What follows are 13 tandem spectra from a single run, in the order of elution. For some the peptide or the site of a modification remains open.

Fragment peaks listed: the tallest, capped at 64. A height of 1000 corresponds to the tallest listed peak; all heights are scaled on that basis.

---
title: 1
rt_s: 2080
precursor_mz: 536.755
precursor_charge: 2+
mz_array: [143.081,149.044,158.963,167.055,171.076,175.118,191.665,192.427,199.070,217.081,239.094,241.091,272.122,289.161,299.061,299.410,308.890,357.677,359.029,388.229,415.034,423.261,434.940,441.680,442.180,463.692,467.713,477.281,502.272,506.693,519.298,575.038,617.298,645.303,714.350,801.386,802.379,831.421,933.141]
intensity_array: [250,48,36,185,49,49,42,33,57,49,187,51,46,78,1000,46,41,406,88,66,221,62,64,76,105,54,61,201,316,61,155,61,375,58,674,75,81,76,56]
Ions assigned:
- y1 +R, 175.118
- y3 +GG, 289.161
- y4 +V, 388.229
- y5 +N, 502.272
- y6 +N[+0.9840], 617.298
- y7 +P, 714.350
- y7++, 357.677
- y8 +S, 801.386
- b2 +AA, 143.081
- b3 +E, 272.122
- internal-ES-H2O, 199.070
- internal-ES, 217.081
Assignment: AAESPN[+0.9840]NVGGR
Match confidence: 0.95
Matched intensity: 43%
Cleavages seen: 8 of 10
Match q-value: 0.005
Precursor neutral mass: 1071.495 Da
Order not fixed by the main ion series: none

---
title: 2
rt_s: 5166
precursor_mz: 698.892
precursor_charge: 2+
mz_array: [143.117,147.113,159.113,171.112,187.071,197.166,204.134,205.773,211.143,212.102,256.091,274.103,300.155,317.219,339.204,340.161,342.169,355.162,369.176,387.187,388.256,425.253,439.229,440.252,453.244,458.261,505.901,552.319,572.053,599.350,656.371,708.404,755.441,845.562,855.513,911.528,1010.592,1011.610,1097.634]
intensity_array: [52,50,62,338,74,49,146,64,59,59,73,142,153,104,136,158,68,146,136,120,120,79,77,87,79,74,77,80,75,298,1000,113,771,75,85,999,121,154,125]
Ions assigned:
- y1 +K, 147.113
- y2 +G, 204.134
- y3 +I, 317.219
- y4 +A, 388.256
- y6 +PN, 599.350
- y7 +G, 656.371
- y8 +V, 755.441
- y10 +GV, 911.528
- y11 +V, 1010.592
- y12 +S, 1097.634
- b2 +IG, 171.112
- b3 +E, 300.155
- b4 +S, 387.187
- b4-H2O, 369.176
- a2, 143.117
- internal-GE, 187.071
- internal-PN, 212.102
- internal-GES-H2O, 256.091
- internal-GES, 274.103
- internal-GPNA, 340.161
- internal-PNAIG, 453.244
Assignment: IGESVGVVGPNAIGK
Match confidence: 0.99
Matched intensity: 77%
Cleavages seen: 11 of 14
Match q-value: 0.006
Precursor neutral mass: 1395.769 Da
Order not fixed by the main ion series: I1-G2, G6-V7, P10-N11

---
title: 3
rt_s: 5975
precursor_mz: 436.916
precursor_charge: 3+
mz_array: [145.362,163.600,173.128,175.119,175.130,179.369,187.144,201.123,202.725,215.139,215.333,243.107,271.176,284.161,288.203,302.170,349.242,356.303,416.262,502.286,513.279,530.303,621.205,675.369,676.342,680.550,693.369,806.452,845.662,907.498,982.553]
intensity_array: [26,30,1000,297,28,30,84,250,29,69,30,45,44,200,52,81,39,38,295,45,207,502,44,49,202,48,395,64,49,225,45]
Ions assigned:
- y1 +R, 175.119
- y2 +I, 288.203
- y4 +GA, 416.262
- y5 +N, 530.303
- y6 +Y, 693.369
- y7 +L, 806.452
- y8 +T, 907.498
- b2 +SI, 201.123
- b3 +T, 302.170
- b5 +VT, 502.286
- y2-NH3, 271.176
- y5-NH3, 513.279
- y6-NH3, 676.342
- b3-H2O, 284.161
- a2, 173.128
- internal-IT-CO, 187.144
- internal-IT, 215.139
- internal-NGA, 243.107
Assignment: SITVTLYNGAIR at M+1
Match confidence: 0.99
Matched intensity: 89%
Cleavages seen: 9 of 11
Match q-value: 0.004
Protein match: Methyl-viologen-reducing hydrogenase subunit G (MMINT_04830, R9T554)
Precursor neutral mass: 1307.726 Da (M+1 peak)
Order not fixed by the main ion series: S1-I2, G9-A10

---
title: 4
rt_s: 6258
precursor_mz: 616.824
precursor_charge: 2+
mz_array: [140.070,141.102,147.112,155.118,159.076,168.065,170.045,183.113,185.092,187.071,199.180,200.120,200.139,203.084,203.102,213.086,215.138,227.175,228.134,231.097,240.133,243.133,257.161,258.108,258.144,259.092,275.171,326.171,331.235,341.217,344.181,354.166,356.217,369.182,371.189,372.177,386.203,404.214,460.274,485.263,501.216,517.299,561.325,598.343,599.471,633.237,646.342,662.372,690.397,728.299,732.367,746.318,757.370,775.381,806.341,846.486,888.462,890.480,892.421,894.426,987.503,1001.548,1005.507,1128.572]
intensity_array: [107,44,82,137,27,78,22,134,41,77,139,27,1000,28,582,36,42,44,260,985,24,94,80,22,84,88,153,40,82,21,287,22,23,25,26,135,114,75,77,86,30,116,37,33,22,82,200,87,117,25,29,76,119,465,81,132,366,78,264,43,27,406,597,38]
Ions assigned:
- y1 +K, 147.112
- y2 +Q, 275.171
- y3 +E, 404.214
- y4 +L, 517.299
- y5 +E, 646.342
- y6 +E, 775.381
- y7 +L, 888.462
- y8 +L, 1001.548
- b2 +TE, 231.097
- b3 +L, 344.181
- y2-H2O, 257.161
- y2-NH3, 258.144
- y3-H2O, 386.203
- y6-H2O, 757.370
- b2-H2O, 213.086
- b3-H2O, 326.171
- a2, 203.102
- internal-LL-CO, 199.180
- internal-EL-CO, 215.138
- internal-LL, 227.175
- internal-EL, 243.133
- internal-EQ, 258.108
- internal-EE, 259.092
- internal-LEE-H2O, 354.166
- internal-ELL, 356.217
- internal-LEQ, 371.189
- internal-LEE, 372.177
- internal-ELLE, 485.263
- internal-EELE, 501.216
Assignment: TELLEELEQK at M+1
Match confidence: 0.99
Matched intensity: 55%
Cleavages seen: 8 of 9
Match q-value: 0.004
Protein match: Putative phosphoserine phosphatase (MMINT_10960, R9T618)
Precursor neutral mass: 1231.633 Da (M+1 peak)
Order not fixed by the main ion series: T1-E2

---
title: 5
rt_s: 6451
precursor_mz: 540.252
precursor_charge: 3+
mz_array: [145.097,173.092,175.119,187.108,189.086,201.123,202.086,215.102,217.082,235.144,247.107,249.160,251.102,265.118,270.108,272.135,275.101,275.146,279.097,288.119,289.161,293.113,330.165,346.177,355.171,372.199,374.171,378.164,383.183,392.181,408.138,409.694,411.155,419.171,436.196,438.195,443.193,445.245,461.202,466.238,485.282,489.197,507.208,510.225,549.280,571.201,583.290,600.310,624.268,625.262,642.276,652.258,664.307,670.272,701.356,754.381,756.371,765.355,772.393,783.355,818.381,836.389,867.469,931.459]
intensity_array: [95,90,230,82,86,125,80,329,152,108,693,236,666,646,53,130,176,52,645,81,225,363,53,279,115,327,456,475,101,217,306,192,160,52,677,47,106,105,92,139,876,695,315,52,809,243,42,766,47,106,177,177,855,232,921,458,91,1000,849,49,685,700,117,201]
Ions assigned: none
Assignment: not identified
Precursor neutral mass: 1617.734 Da

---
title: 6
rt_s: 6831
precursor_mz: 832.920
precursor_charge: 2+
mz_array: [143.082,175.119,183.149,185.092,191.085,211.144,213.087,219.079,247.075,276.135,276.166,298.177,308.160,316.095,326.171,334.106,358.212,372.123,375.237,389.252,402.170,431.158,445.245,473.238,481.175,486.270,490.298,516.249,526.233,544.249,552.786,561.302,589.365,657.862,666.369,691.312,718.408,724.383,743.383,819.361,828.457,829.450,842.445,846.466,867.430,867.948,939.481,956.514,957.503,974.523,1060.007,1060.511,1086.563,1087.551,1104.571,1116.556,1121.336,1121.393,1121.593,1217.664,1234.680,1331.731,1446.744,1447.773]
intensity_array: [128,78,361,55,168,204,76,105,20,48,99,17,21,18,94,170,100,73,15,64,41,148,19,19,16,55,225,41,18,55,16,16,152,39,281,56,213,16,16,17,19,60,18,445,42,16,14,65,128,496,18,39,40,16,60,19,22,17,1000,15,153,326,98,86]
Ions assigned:
- y1 +R, 175.119
- y2 +T, 276.166
- y4 +IT, 490.298
- y9, 1104.571
- y9++, 552.786
- y10 +I, 1217.664
- b3 +M[+15.9949]DA, 334.106
- y9-H2O, 1086.563
- y9-NH3, 1087.551
- b3-H2O, 316.095
Assignment: M[+15.9949]DALIKEMEPITTR at M+1
Match confidence: 0.40
Other contenders: something unlisted (0.60)
Precursor neutral mass: 1663.825 Da (M+1 peak)

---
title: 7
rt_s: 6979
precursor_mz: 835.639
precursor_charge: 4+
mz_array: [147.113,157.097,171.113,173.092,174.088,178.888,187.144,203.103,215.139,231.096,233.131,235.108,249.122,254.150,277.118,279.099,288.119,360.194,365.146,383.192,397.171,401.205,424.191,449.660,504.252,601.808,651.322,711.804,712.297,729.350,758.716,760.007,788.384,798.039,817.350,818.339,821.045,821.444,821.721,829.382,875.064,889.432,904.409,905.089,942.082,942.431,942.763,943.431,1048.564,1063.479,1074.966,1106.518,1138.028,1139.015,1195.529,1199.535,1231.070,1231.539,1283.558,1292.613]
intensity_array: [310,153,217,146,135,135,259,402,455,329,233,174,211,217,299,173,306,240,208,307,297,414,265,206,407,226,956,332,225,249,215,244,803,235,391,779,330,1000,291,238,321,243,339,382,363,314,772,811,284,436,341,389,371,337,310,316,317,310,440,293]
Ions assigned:
- y5, 504.252
- y6 +F, 651.322
- y7 +H, 788.384
- y8 +T, 889.432
- y22+++, 875.064
- y24+++ +NS, 942.082
- b2 +LG, 171.113
- b4 +TE, 401.205
- b3-H2O, 254.150
- b4-H2O, 383.192
- internal-GTE, 288.119
- internal-NSY, 365.146
Assignment: LGTEINSYALEMYERYPAAM[+15.9949]ETHFGGSQR at M+2
Match confidence: 0.55
Other contenders: LGTEINSYALEM[+15.9949]YERYPAAMETHFGGSQR at M+2 (0.30)
Protein match: McrA (mcrA, G3EKH7)
Precursor neutral mass: 3338.527 Da (M+2 peak)

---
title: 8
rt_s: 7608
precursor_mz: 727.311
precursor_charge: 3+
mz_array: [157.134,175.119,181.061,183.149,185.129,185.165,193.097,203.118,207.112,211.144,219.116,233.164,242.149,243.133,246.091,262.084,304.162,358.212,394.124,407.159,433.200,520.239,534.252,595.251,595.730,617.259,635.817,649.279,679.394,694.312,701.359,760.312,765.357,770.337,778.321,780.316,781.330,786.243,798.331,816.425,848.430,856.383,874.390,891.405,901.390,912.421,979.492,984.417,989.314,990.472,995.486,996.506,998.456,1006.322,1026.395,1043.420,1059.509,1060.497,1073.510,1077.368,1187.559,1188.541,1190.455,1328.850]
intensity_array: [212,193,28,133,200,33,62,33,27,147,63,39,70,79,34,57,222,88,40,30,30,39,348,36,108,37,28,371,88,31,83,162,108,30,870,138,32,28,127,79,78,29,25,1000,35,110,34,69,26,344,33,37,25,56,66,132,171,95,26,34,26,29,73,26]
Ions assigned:
- y1 +R, 175.119
- y2 +E, 304.162
- y3 +E, 433.200
- y4 +T, 534.252
- b2 +LA, 185.129
- b3 +G, 242.149
- b5 +YD, 520.239
- b7 +DY, 798.331
- b6-H2O, 617.259
- b7-H2O, 780.316
- b9-H2O, 1026.395
- a2, 157.134
- a7, 770.337
- internal-YDD, 394.124
- internal-AGYD, 407.159
Assignment: LAGYDDYMN[+0.9840]MVLEETEER at M+1
Match confidence: 0.80
Other contenders: LAGYDDYMNMVLEETEER at M+2 (0.05)
Protein match: Small nuclear ribonucleoprotein (MMINT_16460, U5Q212)
Precursor neutral mass: 2178.911 Da (M+1 peak)

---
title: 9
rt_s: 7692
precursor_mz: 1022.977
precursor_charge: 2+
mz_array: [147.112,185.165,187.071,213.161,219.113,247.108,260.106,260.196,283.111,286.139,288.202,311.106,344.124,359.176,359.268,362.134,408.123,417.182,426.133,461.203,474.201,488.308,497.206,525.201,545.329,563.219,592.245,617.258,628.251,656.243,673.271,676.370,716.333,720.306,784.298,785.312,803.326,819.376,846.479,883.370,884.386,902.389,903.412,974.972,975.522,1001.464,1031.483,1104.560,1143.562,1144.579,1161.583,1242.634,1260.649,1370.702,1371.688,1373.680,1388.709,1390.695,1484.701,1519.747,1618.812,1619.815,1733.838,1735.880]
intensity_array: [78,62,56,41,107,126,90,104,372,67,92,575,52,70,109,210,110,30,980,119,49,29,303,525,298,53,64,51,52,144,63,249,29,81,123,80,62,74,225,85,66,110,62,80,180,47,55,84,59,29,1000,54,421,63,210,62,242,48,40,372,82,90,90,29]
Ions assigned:
- y1 +K, 147.112
- y2 +I, 260.196
- y3 +V, 359.268
- y4 +E, 488.308
- y5 +G, 545.329
- y6 +M, 676.370
- y8 +GL, 846.479
- y9 +E, 975.522
- y10 +E, 1104.560
- y11 +G, 1161.583
- y12 +V, 1260.649
- y13 +Q, 1388.709
- y14 +M, 1519.747
- y15 +V, 1618.812
- y16 +D, 1733.838
- b2 +M[+15.9949]Y, 311.106
- b3 +D, 426.133
- b4 +V, 525.201
- b5 +M, 656.243
- b6 +Q, 784.298
- b7 +V, 883.370
- y11-H2O, 1143.562
- y12-H2O, 1242.634
- y13-H2O, 1370.702
- y13-NH3, 1371.688
- b2-CH4SO, 247.108
- b3-CH4SO, 362.134
- b3-H2O, 408.123
- b4-CH4SO, 461.203
- b5-CH4SO, 592.245
- b6-CH4SO, 720.306
- b7-CH4SO, 819.376
- a2, 283.111
- a4, 497.206
- a5, 628.251
- internal-VI-CO, 185.165
- internal-GE, 187.071
- internal-VI, 213.161
- internal-MQ, 260.106
- internal-VGE, 286.139
- internal-VMQ, 359.176
- internal-MGEV, 417.182
- internal-DVMQ, 474.201
- y15 13C, 1619.815
Assignment: M[+15.9949]YDVMQVGEEGLMGEVIK at M+1
Match confidence: 0.99
Matched intensity: 87%
Cleavages seen: 15 of 17
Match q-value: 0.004
Protein match: A-type ATP synthase subunit A (atpA, R9T7U9)
Precursor neutral mass: 2043.939 Da (M+1 peak)
Order not fixed by the main ion series: M1-Y2, G11-L12

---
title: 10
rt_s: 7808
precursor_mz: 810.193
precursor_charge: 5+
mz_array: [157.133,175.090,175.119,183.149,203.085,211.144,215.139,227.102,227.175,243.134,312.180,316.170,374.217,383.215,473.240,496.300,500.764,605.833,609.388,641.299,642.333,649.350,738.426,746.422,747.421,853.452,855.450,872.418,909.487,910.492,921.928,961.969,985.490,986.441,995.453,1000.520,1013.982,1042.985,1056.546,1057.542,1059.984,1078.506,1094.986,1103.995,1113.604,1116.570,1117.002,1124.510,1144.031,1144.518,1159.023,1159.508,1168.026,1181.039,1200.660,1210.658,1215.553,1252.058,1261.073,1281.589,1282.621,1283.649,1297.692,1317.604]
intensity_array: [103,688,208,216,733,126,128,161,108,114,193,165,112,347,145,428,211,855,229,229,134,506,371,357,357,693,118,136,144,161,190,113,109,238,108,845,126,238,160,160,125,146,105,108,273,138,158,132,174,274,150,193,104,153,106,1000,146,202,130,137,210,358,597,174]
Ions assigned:
- y1 +R, 175.119
- y2 +H, 312.180
- y3 +A, 383.215
- y4 +I, 496.300
- y5 +I, 609.388
- y6 +E, 738.426
- y7 +D, 853.452
- y8 +F, 1000.520
- y8++, 500.764
- y9 +L, 1113.604
- y10 +P, 1210.658
- y10++, 605.833
- y11 +S, 1297.692
- y11++, 649.350
- b2 +MA, 203.085
- b3 +I, 316.170
- a2, 175.090
- internal-PI-CO, 183.149
- internal-PI, 211.144
- internal-IE-CO, 215.139
- internal-II, 227.175
- internal-IE, 243.134
- internal-PLFD, 473.240
Assignment: MAIELVEFHLGPIM[+15.9949]DEEGNEYESVSPLFDEIIAHR at M+1
Match confidence: 0.85
Other contenders: something unlisted (0.15)
Matched intensity: 57%
Cleavages seen: 13 of 34
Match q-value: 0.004
Protein match: DNA-directed RNA polymerase subunit Rpo3 (rpo3, R9T5Y4)
Precursor neutral mass: 4045.929 Da (M+1 peak)
Order not fixed by the main ion series: M1-A2, E4-V24

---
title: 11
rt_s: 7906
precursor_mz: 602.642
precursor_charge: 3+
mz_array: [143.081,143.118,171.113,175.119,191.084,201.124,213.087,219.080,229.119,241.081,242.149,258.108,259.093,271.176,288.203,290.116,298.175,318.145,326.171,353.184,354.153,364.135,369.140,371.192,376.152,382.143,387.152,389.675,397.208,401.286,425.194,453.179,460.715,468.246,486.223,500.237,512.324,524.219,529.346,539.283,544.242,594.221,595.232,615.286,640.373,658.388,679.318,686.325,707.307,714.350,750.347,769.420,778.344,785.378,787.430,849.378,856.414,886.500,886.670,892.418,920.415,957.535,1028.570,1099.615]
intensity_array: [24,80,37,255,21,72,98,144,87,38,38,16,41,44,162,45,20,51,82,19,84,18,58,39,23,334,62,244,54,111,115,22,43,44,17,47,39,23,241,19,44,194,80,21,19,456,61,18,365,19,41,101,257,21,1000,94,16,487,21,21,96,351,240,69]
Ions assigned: none
Assignment: no confident match
Precursor neutral mass: 1804.904 Da

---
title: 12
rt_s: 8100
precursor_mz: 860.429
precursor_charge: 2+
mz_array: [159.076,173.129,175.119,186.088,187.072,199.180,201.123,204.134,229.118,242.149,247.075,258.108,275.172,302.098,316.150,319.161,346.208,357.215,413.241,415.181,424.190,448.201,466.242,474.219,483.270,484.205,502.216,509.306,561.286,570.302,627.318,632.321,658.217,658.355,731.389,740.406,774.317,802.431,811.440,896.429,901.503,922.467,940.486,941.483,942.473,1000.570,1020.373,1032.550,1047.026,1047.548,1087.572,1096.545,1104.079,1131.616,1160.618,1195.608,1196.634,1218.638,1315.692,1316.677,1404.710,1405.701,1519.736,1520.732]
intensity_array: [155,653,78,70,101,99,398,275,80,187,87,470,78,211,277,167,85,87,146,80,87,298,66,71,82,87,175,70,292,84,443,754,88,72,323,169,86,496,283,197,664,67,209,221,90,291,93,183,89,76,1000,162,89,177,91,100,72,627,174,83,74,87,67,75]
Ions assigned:
- y2 +GK, 204.134
- y3 +D, 319.161
- y5 +VE[+14.0157], 561.286
- y6 +A, 632.321
- y7 +V, 731.389
- y8 +A, 802.431
- y9 +V, 901.503
- y10 +V, 1000.570
- y12 +MS, 1218.638
- y14 +DA, 1404.710
- y15 +D, 1519.736
- b2 +SL, 201.123
- b3 +D, 316.150
- b5 +DA, 502.216
- b5-H2O, 484.205
- a2, 173.129
- a5, 474.219
- internal-DA-CO, 159.076
- internal-DA, 187.072
- internal-LD, 229.118
- internal-AVA, 242.149
- internal-DDA, 302.098
- internal-SVVA, 357.215
- internal-VAVE[+14.0157], 413.241
- internal-LDDA, 415.181
- y15 13C, 1520.732
Assignment: SLDDAMSVVAVAVE[+14.0157]DGK
Match confidence: 0.50
Other contenders: something unlisted (0.50)
Precursor neutral mass: 1718.843 Da

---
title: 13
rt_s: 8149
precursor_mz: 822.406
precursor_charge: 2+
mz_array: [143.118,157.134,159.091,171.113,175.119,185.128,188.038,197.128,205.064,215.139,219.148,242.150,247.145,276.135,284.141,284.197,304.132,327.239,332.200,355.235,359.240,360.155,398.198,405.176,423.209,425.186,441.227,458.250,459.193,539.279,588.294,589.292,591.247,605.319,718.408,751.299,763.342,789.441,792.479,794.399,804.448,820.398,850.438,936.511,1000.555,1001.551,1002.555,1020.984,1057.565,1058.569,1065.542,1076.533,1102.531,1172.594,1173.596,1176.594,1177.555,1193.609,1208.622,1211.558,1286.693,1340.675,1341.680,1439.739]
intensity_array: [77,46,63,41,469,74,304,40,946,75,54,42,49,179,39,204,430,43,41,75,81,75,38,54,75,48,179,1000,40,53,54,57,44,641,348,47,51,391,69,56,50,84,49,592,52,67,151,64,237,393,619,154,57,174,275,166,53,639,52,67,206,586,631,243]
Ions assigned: none
Assignment: none found
Precursor neutral mass: 1642.797 Da

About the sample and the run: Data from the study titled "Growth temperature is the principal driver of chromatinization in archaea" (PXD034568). The sample: organism: Methanomassiliicoccus luminyensis; strain: DSM 25720; material: cells; extract: whole cell extract; time: 10 days growth. The protein sample was treated with trypsin for digestion. Spectra from Q Exactive, fragmentation method HCD.